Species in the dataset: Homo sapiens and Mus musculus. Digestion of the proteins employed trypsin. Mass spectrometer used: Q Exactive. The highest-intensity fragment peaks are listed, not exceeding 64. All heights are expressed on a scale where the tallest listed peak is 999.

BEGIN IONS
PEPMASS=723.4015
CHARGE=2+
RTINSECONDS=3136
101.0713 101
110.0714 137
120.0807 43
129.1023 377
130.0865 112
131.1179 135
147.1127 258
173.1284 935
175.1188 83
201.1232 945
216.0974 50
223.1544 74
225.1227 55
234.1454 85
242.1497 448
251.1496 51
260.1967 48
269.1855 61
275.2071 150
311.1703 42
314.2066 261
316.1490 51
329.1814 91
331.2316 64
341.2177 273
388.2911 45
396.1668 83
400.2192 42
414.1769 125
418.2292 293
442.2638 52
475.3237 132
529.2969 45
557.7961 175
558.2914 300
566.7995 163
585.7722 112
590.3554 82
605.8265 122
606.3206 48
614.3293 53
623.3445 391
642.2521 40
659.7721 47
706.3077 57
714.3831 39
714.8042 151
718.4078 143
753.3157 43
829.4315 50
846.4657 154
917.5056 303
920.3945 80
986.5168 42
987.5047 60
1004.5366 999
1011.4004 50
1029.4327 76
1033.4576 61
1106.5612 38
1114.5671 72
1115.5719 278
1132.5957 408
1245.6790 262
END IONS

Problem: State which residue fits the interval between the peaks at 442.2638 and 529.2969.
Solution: Observed difference: 87.0331. Matching residue: serine (S). Residue mass: 87.0320.

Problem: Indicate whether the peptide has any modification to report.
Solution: No modification to report.

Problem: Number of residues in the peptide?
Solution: Peptide length = 13 residues.

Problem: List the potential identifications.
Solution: {"SIIQSAQQDSIKK": "confident, 99%"}

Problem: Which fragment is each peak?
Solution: 147.1127 = y1, 275.2071 = y2, 388.2911 = y3, 475.3237 = y4, 590.3554 = y5, 718.4078 = y6, 846.4657 = y7, 917.5056 = y8, 1004.5366 = y9, 1132.5957 = y10, 566.7995 = y10^2, 1245.6790 = y11, 623.3445 = y11^2, 201.1232 = b2, 314.2066 = b3, 442.2638 = b4, 529.2969 = b5, 129.1023 = y1-H2O, 130.0865 = y1-NH3, 986.5168 = y9-H2O, 987.5047 = y9-NH3, 1115.5719 = y10-NH3, 557.7961 = y10-H2O^2, 558.2914 = y10-NH3^2, 173.1284 = a2, 216.0974 = internal QS, 242.1497 = internal IQ, 311.1703 = internal IQS-H2O, 316.1490 = internal DSI, 329.1814 = internal IQS, 400.2192 = internal IQSA, 101.0713 = immonium Q